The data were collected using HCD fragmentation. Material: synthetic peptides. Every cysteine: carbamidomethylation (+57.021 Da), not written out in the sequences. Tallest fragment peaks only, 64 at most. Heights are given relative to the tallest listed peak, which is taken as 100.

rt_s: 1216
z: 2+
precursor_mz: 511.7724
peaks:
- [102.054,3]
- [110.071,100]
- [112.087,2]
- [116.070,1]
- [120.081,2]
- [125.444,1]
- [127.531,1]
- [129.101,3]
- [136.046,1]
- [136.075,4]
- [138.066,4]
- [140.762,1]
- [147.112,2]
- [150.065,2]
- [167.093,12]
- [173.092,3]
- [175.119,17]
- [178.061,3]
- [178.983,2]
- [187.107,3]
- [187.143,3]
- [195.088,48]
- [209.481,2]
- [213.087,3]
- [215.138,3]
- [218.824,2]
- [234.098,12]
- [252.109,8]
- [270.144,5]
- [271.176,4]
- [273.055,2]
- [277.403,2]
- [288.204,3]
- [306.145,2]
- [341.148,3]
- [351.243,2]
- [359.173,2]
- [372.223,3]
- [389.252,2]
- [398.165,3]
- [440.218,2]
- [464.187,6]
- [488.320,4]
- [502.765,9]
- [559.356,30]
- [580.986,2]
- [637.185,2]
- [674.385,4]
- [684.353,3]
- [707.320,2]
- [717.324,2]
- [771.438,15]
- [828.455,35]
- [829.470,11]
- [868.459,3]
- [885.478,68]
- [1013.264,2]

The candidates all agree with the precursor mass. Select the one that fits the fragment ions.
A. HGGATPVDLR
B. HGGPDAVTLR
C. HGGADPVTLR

B fits best. The b and y ions that match come to 7 for A, 12 for B and 9 for C.

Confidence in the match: secure, 99%
Assigned peaks:
110.071	imm. H
112.087	imm. R-NH3
167.093	a2
175.119	y1
187.143	int. TL-CO
195.088	b2
213.087	int. PD
215.138	int. TL
234.098	b3-H2O
252.109	b3
271.176	y2-NH3
288.204	y2
341.148	int. GPDA
359.173	b8-H2O(2+)
372.223	y3-NH3
389.252	y3
464.187	b5
488.320	y4
502.765	parent-H2O(2+)
559.356	y5
674.385	y6
717.324	b8-H2O
771.438	y7
828.455	y8
868.459	y9-NH3
885.478	y9